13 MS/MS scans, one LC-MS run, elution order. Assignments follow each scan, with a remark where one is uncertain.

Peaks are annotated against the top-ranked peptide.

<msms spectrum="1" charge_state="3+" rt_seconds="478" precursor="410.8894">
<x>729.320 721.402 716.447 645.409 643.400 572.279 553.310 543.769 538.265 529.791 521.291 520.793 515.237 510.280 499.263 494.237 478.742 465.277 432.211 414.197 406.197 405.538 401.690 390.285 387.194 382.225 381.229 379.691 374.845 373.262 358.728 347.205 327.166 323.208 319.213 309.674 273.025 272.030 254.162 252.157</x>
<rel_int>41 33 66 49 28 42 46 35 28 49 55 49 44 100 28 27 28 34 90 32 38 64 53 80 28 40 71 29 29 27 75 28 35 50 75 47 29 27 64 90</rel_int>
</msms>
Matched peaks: no assignments
Candidate: no confident match

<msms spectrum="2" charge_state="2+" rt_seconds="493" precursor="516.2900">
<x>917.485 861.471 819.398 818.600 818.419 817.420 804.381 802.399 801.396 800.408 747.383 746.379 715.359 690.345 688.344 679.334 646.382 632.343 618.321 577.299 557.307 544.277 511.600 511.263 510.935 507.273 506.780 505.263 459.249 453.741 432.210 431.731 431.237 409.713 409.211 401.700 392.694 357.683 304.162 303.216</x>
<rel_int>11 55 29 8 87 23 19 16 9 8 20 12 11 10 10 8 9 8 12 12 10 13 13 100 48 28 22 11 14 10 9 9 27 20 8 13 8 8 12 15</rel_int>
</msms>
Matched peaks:
431.237 y7++
646.382 y5
861.471 y7
Candidate: AVSQEIKEK (30%)

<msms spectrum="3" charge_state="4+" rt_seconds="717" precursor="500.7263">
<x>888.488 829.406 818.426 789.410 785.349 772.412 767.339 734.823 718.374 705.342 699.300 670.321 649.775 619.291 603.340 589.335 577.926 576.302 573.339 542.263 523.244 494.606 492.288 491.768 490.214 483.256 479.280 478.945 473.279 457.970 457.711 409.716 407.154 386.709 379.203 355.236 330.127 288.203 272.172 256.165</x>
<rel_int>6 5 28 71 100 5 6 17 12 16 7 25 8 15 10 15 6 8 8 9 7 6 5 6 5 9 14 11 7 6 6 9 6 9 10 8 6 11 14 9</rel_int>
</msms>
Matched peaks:
457.711 y14++++
490.214 y11+++
523.244 y12+++
619.291 y9++
699.300 y10++
734.823 y11++
Candidate: DGPYVAC[Carbamidomethyl]PNKEC[Carbamidomethyl]DYRR (70%)
Probably co-isolated: DVDGAYMTK (2+, m/z 500.22): b3 330.127, y3 379.203, y4 542.263, y6 670.321, y7 785.349

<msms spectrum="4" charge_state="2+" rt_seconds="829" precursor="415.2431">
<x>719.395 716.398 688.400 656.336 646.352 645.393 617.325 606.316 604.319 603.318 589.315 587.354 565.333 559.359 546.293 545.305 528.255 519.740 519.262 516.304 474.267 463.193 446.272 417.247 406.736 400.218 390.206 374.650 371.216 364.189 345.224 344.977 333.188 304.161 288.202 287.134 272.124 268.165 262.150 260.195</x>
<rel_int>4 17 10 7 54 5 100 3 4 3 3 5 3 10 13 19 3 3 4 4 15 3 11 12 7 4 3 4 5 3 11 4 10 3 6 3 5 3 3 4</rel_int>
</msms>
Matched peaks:
287.134 y2-NH3
304.161 y2
400.218 y3-NH3
406.736 prec-NH3++
417.247 y3
546.293 y4
617.325 y5
716.398 y6
Candidate: LVAEIER (95%)
Mods: none; Molecular formula: C36H64N10O12; Monoisotopic mass: 828.4705 Da
Probably co-isolated: ALTAEGIR (2+, m/z 415.74): y2 288.202, y3 345.224, y4 474.267, y5 545.305, y6 646.352

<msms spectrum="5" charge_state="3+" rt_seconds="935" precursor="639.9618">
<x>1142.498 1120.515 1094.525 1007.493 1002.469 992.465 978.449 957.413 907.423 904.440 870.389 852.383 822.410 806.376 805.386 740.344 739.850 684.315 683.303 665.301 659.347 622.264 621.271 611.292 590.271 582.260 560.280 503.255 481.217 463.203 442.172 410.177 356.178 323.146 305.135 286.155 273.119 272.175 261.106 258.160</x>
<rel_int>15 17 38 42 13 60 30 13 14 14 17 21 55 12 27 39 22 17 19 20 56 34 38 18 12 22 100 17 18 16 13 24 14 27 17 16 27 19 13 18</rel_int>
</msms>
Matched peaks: no assignments
Candidate: unassigned

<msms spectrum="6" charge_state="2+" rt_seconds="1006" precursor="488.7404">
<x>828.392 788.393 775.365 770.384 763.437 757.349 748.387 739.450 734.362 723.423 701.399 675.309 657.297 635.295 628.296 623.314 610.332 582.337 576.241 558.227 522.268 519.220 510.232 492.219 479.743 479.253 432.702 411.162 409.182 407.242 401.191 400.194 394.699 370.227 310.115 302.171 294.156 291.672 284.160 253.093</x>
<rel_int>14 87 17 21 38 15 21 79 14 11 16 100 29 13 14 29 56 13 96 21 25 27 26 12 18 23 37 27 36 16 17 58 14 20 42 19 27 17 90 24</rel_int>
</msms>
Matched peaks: no assignments
Candidate: unidentified

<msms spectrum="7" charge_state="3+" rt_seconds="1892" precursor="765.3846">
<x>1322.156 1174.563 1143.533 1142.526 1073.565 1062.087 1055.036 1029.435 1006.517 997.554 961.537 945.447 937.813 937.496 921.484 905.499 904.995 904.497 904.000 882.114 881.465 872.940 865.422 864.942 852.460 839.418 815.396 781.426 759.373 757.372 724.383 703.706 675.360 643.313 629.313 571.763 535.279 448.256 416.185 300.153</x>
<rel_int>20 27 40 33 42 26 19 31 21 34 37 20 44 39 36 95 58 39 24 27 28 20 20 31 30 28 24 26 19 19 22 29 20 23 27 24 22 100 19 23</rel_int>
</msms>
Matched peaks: no assignments
Candidate: unknown

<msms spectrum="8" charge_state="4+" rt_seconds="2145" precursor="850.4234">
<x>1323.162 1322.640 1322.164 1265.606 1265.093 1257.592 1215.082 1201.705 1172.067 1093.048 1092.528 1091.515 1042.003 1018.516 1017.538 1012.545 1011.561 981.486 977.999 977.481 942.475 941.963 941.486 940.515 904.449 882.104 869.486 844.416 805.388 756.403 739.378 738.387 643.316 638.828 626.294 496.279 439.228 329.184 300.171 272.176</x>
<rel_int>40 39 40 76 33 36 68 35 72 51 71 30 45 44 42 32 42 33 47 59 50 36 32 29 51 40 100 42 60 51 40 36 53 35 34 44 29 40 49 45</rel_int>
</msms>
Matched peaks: no assignments
Candidate: no confident match

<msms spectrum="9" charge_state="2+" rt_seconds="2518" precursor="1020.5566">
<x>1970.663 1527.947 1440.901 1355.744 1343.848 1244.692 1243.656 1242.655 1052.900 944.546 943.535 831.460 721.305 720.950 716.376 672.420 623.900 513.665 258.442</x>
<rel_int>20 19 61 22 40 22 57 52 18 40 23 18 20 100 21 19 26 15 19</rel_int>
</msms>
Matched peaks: no assignments
Candidate: not identified

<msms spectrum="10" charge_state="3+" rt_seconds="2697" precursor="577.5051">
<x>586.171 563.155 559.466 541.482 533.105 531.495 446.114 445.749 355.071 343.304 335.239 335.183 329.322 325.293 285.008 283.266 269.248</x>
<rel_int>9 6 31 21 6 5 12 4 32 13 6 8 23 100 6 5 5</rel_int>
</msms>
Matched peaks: no assignments
Candidate: no peptide assigned

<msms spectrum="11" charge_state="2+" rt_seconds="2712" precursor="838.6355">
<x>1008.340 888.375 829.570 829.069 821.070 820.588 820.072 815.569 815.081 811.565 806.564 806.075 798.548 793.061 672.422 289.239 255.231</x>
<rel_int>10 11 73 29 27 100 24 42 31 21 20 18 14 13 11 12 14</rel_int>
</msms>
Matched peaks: no assignments
Candidate: unassigned

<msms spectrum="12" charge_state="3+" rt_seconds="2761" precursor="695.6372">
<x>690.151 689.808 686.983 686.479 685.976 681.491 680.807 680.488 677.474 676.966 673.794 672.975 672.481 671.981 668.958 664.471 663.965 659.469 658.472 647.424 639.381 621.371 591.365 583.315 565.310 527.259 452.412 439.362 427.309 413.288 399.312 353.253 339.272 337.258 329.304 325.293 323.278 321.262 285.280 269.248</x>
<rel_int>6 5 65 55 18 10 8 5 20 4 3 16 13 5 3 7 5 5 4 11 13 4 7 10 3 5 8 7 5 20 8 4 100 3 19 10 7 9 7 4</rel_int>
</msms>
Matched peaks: no assignments
Candidate: no reliable match

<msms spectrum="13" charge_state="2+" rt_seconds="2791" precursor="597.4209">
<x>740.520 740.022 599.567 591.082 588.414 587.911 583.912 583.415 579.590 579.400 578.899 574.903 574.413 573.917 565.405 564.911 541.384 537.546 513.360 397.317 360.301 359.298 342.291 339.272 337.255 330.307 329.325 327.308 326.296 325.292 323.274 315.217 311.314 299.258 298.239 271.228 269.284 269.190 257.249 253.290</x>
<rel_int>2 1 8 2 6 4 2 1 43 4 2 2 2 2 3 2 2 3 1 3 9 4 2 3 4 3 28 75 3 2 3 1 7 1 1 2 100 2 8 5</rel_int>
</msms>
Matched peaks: no assignments
Candidate: unknown

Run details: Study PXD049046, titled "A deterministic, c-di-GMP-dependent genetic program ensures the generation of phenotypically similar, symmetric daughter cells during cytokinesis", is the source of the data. The sample was obtained from Myxococcus xanthus. The sample: material: cells; treatment: biotin 100 µM and cephalexin 35 µg/ml; time: 4 h; medium: 1% CTT liquid medium; extract: streptavidin enrichment of biotinylated proteins, on-bead tryptic digest. Digest: trypsin. Spectra from Orbitrap Exploris 480, fragmentation method HCD.